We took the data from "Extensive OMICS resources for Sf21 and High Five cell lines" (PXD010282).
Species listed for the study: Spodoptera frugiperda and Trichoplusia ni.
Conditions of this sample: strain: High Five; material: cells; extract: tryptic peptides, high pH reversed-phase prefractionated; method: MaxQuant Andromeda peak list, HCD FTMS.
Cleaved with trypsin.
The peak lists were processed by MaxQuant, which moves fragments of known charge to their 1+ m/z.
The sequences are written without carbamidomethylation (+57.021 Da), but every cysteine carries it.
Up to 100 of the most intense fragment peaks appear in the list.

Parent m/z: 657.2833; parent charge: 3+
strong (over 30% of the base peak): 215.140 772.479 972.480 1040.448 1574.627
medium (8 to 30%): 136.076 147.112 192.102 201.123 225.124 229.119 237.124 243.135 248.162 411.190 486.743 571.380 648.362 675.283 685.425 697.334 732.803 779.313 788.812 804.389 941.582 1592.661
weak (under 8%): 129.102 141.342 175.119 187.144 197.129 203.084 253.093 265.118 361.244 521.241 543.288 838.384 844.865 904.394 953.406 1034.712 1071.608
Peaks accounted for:
y13-H2O: 1574.627
y8: 1040.448
immonium Y: 136.076
a2: 237.124
y13: 1592.661
y11++: 675.283
y6-NH3++: 411.190
y12++: 732.803
b2: 265.118
y14-NH3++: 844.865
y6: 838.384
y7: 953.406
y4: 521.241
y1: 175.119
What it could be:
1) YTIQDDGHSDW(diox)VSCVR: highly likely
Elemental formula: C82H120N24O31S; Precursor mass error: +0.4 ppm; Matched intensity: 31%; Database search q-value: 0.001; From protein: Small ribosomal subunit protein RACK1 (LOC118272196, A0A2H1WAA4); Location: 140-155; Observed mass: 1968.828 Da